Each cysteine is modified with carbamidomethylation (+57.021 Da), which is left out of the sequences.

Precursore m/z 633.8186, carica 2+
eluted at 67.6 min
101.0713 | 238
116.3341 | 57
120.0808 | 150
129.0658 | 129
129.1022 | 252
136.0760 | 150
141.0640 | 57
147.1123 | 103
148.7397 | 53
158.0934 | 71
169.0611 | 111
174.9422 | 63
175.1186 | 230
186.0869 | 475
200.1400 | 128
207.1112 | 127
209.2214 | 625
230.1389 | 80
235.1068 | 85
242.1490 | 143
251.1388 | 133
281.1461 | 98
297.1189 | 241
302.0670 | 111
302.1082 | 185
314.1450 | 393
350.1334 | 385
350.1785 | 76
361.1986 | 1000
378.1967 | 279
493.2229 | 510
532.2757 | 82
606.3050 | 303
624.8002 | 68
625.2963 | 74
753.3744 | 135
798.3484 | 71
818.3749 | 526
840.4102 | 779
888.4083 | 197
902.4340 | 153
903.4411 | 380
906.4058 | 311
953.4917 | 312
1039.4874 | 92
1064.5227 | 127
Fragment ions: 147.1123 y1 +K, 378.1967 y4 +GSS, 493.2229 y5 +N(+0.98), 606.3050 y6 +L, 753.3744 y7 +F, 840.4102 y8 +S, 953.4917 y9 +L, 186.0869 b2 +GQ, 314.1450 b3 +Q, 129.1022 y1-H2O, 1064.5227 y10-NH3, 532.2757 y10-H2O++, 169.0611 b2-NH3, 297.1189 b3-NH3, 158.0934 a2, 207.1112 internal SF-CO, 235.1068 internal SF, 242.1490 internal QL, 101.0713 Imm-Q, 120.0808 Imm-F
Best match: GQQLSFLN(+0.98)GSSK [very high, 99%]
Modified residues: deamidation on N8
Formula: C54H87N15O20
Matched intensity: 48%
Bonds covered: 8 of 11
Source protein: serine-type D-Ala-D-Ala carboxypeptidase (BSQ49_10235, A0A3Q8CZ66)
Protein positions: 400-411
Species: Liquorilactobacillus hordei
Order taken from the database: G1-Q2, G9-S11

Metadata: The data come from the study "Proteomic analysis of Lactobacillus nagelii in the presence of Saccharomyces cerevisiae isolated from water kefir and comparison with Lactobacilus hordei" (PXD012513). Sample details: organism: Liquorilactobacillus hordei; strain: TMW 1.1822; material: whole culture cells; treatment: none (single culture); time: 10 hour; medium: water kefir medium. Protease used: trypsin. Spectra from Q Exactive HF, fragmentation method HCD.